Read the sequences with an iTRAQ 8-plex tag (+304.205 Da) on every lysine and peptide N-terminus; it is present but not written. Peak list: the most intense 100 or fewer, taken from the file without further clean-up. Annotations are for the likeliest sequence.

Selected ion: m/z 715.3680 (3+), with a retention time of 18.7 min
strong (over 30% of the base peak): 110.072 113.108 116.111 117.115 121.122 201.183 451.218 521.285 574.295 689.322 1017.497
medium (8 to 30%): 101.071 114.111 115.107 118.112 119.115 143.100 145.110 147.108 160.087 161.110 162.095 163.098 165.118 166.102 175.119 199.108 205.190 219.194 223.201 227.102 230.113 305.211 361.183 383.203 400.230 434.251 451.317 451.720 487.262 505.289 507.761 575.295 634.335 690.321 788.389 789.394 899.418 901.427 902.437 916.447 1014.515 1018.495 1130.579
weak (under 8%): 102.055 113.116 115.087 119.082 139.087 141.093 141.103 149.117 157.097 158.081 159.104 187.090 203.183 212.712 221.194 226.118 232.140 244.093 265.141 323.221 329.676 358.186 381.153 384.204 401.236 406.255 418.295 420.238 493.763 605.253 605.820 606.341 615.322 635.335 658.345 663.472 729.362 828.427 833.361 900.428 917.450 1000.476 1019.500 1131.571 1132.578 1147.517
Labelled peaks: y1 = 175.119 | y3 = 400.230 | y4 = 487.262 | y5 = 574.295 | y6 = 689.322 | y7 = 788.389 | y8 = 916.447 | y9 = 1017.497 | y10 = 1130.579 | b1 = 406.255 | b2 = 521.285 | b3 = 658.345 | b3++ = 329.676 | b4++ = 358.186 | b6 = 901.427 | b6++ = 451.218 | b7 = 1014.515 | b7++ = 507.761 | y3-NH3 = 383.203 | y8-NH3 = 899.418 | y9-NH3 = 1000.476 | b9-H2O++ = 605.820 | internal-PQ = 226.118 | internal-TQ = 230.113 | internal-GAD = 244.093 | internal-DHGA = 381.153 | immonium Q = 101.071 | immonium H = 110.072 | cleaved tag = 305.211 | tag reporter = 113.108 | tag reporter = 113.116 | tag reporter = 114.111 | tag reporter = 115.107 | tag reporter = 116.111 | tag reporter = 117.115 | tag reporter = 118.112 | tag reporter = 119.115 | tag reporter = 121.122 | y3-NH3 isotope = 384.204 | y3 isotope = 401.236 | b6++ isotope = 451.720 | y5 isotope = 575.295 | y6 isotope = 690.321 | y7 isotope = 789.394 | y8-NH3 isotope = 900.428 | b6 isotope = 902.437 | y8 isotope = 917.450 | y9 isotope = 1018.495 | y9 2nd isotope = 1019.500
Top hit: TDHGADIITQVDSSPQR, 0.99
Modifications: only the fixed ones
Formula: C82[13C]7H146N27[15N]O33
Precursor mass error: +0.4 ppm
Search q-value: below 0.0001
Observed mass: 2143.082 Da
Order taken from the database: A5-D6, P15-Q16

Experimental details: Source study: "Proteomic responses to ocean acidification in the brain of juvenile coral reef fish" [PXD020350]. Species of origin: Acanthochromis polyacanthus. Conditions of this sample: material: whole brain; time: juvenile, 5 weeks old; extract: protein, tryptic peptides, SCX fractionated; mixed channels: control and elevated CO2 (short-term, long-term, inter-generational) for sensitive and tolerant parental phenotypes. Digestion: trypsin. Instrument | Q Exactive HF.